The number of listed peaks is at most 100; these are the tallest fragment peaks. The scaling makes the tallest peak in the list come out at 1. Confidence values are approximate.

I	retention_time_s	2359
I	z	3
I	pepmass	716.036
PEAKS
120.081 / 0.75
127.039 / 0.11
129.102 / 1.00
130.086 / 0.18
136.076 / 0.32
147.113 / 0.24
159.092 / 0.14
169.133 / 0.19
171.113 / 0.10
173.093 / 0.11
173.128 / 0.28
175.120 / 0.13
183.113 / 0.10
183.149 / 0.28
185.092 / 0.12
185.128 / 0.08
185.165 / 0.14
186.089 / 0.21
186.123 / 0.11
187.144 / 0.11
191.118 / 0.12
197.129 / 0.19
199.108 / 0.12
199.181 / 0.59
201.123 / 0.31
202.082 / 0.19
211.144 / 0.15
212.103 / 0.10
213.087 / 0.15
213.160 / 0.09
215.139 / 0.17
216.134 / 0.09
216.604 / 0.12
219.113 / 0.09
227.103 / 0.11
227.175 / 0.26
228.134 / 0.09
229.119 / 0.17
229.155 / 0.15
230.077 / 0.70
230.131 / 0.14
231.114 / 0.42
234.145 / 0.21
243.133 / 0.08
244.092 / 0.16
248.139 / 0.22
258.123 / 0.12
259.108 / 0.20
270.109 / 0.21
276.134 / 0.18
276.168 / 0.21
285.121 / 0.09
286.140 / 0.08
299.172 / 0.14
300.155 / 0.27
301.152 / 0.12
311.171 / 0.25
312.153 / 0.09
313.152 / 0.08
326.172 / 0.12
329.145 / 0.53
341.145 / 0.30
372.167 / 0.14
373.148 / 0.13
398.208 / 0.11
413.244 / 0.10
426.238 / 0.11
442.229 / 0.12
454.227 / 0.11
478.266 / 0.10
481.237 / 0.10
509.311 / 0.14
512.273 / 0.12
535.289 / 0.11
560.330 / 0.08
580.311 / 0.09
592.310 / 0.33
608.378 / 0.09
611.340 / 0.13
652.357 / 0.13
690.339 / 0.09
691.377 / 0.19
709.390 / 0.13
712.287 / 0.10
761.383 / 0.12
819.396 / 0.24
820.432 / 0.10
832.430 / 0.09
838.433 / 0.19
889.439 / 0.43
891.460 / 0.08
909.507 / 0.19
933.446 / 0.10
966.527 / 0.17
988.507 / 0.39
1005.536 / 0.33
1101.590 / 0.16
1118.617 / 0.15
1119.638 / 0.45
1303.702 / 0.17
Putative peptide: QFNPDGAIGQIGEKVGGPFSK
Estimated probability: 99%
Close rivals: none in contention
Chemical formula: C96H148N26O30
Cleavages seen: 10 of 20
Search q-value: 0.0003
Order taken from the database: Q1-F2, N3-I8, G9-Q10, G12-K14, P18-F19
Peak identities: Imm-F = 120.081 | y1-H2O = 129.102 | y1-NH3 = 130.086 | y1 = 147.113 | int. GGP = 212.103 | y2-H2O = 216.134 | y2 = 234.145 | int. DGA = 244.092 | a2 = 248.139 | b2-H2O = 258.123 | b2-NH3 = 259.108 | int. PDG = 270.109 | b2 = 276.134 | int. IGQ = 299.172 | int. IGE = 300.155 | int. VGGP = 311.171 | int. PDGA = 341.145 | b3-H2O = 372.167 | b3-NH3 = 373.148 | int. PDGAI = 454.227 | y4 = 478.266 | y5 = 535.289 | y6 = 592.310 | y13++ = 652.357 | y7 = 691.377 | y10-NH3 = 988.507 | y10 = 1005.536 | y11-NH3 = 1101.590 | y11 = 1118.617 | y13 = 1303.702

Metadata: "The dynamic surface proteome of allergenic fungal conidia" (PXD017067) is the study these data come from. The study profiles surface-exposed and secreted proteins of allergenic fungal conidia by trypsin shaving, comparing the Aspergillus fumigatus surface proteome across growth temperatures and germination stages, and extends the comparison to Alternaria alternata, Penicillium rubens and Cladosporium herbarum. Recorded for this sample: organism: Alternaria alternata; material: resting conidia. For digestion, trypsin was used. Mass spectrometer used: Q Exactive.